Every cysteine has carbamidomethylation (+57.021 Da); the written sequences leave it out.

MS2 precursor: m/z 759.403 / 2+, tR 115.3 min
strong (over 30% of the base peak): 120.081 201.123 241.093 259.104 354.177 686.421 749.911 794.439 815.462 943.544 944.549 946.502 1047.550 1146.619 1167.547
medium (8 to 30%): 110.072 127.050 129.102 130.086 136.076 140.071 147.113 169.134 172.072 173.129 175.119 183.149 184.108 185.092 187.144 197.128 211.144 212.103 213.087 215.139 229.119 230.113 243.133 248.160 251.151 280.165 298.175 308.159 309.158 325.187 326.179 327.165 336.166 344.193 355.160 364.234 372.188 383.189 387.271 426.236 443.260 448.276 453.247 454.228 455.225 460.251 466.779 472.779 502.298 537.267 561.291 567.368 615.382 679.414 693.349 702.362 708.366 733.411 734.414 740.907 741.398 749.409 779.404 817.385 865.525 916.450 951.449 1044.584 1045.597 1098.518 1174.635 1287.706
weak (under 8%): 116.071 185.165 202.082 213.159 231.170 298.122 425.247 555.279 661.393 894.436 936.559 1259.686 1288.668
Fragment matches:
y2: 231.170
y3: 387.271
y4: 502.298
y5: 615.382
y6: 686.421
y7: 815.462
y8: 946.502
y9: 1047.550
y10: 1146.619
b2: 172.072
b3: 259.104
b4: 372.188
y2-H2O: 213.159
b3-H2O: 241.093
b4-H2O: 354.177
b4-NH3: 355.160
b5-H2O: 453.247
b5-NH3: 454.228
b6-NH3: 555.279
a4: 344.193
First choice: GNSIVTMEALDRVL (confidence 99%)
Modified residues: none; Chemical formula: C64H112N18O22S; Share of listed intensity explained: 32%; Protein's organism: Nematostella vectensis; Neutral mass: 1516.791 Da; Residues whose order the peaks leave open: G1-N2, V13-L14

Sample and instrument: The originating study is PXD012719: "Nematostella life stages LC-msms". Derived from Nematostella vectensis. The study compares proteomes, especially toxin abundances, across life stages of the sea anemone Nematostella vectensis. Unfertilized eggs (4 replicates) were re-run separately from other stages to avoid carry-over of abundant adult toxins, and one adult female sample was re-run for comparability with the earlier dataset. Digest: trypsin. Instrument and fragmentation method: Q Exactive, HCD.